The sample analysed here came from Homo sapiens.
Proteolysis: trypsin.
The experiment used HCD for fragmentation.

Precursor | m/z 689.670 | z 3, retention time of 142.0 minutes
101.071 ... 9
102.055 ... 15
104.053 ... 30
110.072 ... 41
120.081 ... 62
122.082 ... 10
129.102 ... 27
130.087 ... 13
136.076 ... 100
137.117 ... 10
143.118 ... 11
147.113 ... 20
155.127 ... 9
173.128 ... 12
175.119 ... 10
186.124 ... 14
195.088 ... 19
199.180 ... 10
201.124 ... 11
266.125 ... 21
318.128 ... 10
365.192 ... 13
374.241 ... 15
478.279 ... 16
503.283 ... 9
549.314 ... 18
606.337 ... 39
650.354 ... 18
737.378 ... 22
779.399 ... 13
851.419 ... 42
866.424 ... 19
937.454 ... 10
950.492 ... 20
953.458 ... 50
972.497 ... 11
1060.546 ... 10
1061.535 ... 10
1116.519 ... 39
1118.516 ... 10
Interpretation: GHAVLAGMNVYSSEFENIK at M+1
Chance of being right: 0.90
Modifications: none
Molecular formula: C91H140N24O29S
Theoretical neutral mass: 2064.9939 Da
Explained intensity: 80%
From protein: Protein disulfide-isomerase A5 (PDIA5, Q14554)
Residues: 201-219
Protein's organism: Homo sapiens
Precursor neutral mass: 2065.988 Da (M+1 peak)
Annotated peaks: 102.06 (imm E); 104.05 (imm M); 110.07 (imm H); 120.08 (imm F); 129.10 (y1-H2O+); 130.09 (y1-NH3+); 136.08 (imm Y); 147.11 (y1+); 195.09 (b2+); 266.13 (b3+); 365.19 (b4+); 374.24 (y3+); 478.28 (b5+); 503.28 (y4+); 549.31 (b6+); 606.34 (b7+); 650.35 (y5+); 737.38 (b8+); 779.40 (y6+); 851.42 (b9+); 866.42 (y7+); 950.49 (b10+); 953.46 (y8+); 1116.52 (y9+)